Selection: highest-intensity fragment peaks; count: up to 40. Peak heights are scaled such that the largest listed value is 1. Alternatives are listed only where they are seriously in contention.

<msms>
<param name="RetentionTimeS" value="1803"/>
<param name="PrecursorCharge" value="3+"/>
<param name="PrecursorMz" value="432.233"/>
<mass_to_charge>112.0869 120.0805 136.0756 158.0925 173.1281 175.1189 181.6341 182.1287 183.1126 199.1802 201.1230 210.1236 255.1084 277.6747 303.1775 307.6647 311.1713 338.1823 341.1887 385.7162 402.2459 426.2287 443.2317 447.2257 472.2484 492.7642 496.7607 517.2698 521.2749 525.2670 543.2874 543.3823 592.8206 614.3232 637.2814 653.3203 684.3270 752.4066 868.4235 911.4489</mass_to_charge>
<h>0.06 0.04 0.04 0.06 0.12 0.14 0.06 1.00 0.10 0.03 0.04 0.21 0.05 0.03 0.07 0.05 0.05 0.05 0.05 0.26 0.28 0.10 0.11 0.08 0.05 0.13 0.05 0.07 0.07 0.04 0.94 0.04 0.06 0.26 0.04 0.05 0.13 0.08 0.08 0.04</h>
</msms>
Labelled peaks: none made
Best hit: no reliable match
Neutral mass: 1293.677 Da

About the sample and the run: Organism of origin: Arabidopsis thaliana. The sample: genotype: DCS3 overexpression (HA tag); treatment: immunoprecipitation bait DCS3 (HA tag). The proteins were cleaved with trypsin. The peptide ions were fragmented by HCD; the mass spectrometer was Orbitrap Fusion.